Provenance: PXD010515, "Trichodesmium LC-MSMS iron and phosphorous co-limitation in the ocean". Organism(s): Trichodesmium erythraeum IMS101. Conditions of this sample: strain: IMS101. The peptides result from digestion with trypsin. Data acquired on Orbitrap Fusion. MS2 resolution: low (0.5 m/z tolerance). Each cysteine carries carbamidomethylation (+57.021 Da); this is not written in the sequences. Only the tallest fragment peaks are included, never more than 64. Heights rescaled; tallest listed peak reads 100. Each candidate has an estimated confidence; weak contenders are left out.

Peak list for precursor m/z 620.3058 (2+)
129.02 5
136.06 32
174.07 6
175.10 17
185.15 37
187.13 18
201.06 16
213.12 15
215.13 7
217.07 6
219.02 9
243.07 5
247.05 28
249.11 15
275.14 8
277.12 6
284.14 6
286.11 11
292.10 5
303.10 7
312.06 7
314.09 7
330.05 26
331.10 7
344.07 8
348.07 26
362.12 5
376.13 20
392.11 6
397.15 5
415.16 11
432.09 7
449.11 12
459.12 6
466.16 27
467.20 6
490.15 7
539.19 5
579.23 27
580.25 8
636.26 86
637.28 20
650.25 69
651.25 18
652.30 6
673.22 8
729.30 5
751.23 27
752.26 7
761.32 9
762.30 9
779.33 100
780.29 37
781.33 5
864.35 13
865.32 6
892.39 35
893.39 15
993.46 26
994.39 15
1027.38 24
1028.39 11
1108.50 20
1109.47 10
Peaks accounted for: 175.10 is y1 +R; 303.10 is y2 +Q; 466.16 is y3 +Y; 579.23 is y4 +I; 650.25 is y5 +A; 779.33 is y6 +E; 892.39 is y7 +L; 993.46 is y8 +T; 1108.50 is y9 +D; 247.05 is b2 +MD; 348.07 is b3 +T; 286.11 is y2-NH3; 449.11 is y3-NH3; 761.32 is y6-H2O; 330.05 is b3-H2O; 219.02 is a2; 136.06 is imm Y; 467.20 is y3 iso1; 580.25 is y4 iso1; 651.25 is y5 iso1; 780.29 is y6 iso1; 893.39 is y7 iso1; 994.39 is y8 iso1; 1109.47 is y9 iso1
Match: MDTLEAIYQR
Estimated confidence: high
Also possible: none
Molecular formula: C53H86N14O18S
Precursor mass error: +0.4 ppm
Bond coverage: 9 of 9
Protein's organism: Trichodesmium erythraeum
Measured neutral mass: 1238.597 Da
Residues whose order the peaks leave open: none